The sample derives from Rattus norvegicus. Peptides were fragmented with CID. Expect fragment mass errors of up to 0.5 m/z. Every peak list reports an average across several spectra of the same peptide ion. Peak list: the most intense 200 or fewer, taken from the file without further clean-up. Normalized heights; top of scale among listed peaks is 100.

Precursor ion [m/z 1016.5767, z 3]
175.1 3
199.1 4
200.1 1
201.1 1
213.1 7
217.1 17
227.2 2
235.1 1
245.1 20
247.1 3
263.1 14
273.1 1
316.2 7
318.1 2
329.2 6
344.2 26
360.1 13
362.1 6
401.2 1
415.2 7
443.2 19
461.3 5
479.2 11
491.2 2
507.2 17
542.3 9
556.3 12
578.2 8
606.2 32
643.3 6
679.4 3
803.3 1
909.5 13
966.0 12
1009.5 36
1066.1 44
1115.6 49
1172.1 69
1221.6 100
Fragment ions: 175.1 [y1]; 329.2 [y3]; 679.4 [y11^2+]; 909.5 [y15^2+]; 966.0 [y16^2+]; 1009.5 [y17^2+]; 1066.1 [y18^2+]; 1115.6 [y19^2+]; 1172.1 [y20^2+]; 1221.6 [y21^2+]; 263.1 [b2]; 360.1 [b3]; 507.2 [b4]; 606.2 [b5]; 245.1 [b2-18]; 235.1 [a2]; 479.2 [a4]; 578.2 [a5]
Best candidate: M(+15.99)DPFVVLVLSLSFLLLLYLWRPSPGR
Match probability: 0.99
PTMs: oxidation on M1
Theoretical neutral mass: 3046.7082 Da
Organism: Rattus norvegicus